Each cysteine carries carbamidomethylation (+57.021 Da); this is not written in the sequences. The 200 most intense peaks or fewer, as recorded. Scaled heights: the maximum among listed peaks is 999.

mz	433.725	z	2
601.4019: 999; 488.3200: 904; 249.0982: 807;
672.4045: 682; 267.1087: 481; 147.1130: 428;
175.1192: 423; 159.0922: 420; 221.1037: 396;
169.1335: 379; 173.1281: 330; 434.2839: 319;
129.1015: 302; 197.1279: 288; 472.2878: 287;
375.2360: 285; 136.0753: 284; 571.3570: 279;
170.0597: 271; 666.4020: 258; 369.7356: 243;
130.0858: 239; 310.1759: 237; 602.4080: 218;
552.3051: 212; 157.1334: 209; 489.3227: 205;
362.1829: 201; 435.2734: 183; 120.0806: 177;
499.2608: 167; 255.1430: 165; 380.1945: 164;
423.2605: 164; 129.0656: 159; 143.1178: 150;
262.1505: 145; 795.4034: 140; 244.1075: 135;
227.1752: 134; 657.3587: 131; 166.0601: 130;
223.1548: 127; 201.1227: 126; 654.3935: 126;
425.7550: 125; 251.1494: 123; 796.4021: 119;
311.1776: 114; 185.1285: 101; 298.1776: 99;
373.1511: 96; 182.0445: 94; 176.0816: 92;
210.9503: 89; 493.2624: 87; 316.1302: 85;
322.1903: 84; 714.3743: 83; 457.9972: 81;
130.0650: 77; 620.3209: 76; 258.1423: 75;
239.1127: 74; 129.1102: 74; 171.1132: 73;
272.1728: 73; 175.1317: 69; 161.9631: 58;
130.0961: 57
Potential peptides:
1. AGWEIYK	almost certain, 98%
Mods: none | Chemical formula: C42H59N9O11 | Monoisotopic mass: 865.4334 Da | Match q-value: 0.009 | Stretches of unproven order: none
Labelled peaks: y1 = 147.1130, Imm-W = 159.0922, y1-H2O = 129.1015, Imm-Y = 136.0753, y1-NH3 = 130.0858, y2 = 310.1759, y4 = 552.3051, y3 = 423.2605, b2 = 129.0656, y6 = 795.4034, y6 13C = 796.4021, y2 13C = 311.1776

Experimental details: Proteins were cut into peptides with trypsin. The instrument was Q Exactive HF, and the fragmentation method was HCD.